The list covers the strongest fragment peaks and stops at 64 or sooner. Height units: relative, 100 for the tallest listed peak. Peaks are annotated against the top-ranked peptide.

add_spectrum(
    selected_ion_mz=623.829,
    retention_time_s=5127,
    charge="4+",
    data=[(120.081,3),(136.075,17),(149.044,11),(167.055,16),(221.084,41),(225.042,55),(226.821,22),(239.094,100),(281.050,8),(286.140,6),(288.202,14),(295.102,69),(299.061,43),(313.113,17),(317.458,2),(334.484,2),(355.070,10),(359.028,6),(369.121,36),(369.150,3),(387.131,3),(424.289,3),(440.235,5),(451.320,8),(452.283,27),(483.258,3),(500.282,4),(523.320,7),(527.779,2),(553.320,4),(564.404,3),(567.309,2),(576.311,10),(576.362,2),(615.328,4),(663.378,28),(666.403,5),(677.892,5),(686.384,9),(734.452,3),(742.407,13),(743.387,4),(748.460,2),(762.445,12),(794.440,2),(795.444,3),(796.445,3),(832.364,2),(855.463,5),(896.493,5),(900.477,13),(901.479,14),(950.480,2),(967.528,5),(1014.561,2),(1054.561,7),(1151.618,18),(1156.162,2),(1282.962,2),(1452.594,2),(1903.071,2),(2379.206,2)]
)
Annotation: [(120.081, "F immonium"), (136.075, "Y immonium"), (286.140, "int GID"), (424.289, "a1+"), (440.235, "y4+"), (452.283, "b1+"), (527.779, "y10++"), (553.320, "y5+"), (567.309, "y11-H2O++"), (576.311, "y11++"), (663.378, "b3+"), (666.403, "y6+"), (734.452, "a4+"), (762.445, "b4+"), (795.444, "y7+"), (896.493, "y8+"), (967.528, "y9+"), (1054.561, "y10+"), (1151.618, "y11+")]
Top hit: (+304.21)-FPNVYGIDMPSATELIAHGR [confident]
Monoisotopic mass: 2491.2854 Da | Share of listed intensity explained: 22% | Backbone bonds with an ion: 11 of 19 | Precursor neutral mass: 2491.287 Da | Order taken from the database: P2-N3, Y5-M9, A17-R20
Apparently also in the isolation window: (+304.21)-FAYVDILQNPDIR, charge 3, m/z 623.35; its peaks: y2+ 288.202, y4+ 500.282, b2+ 523.320, b3+ 686.384, y7+ 855.463, b5+ 900.477

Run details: Digested with trypsin. The instrument used was Orbitrap Fusion Lumos.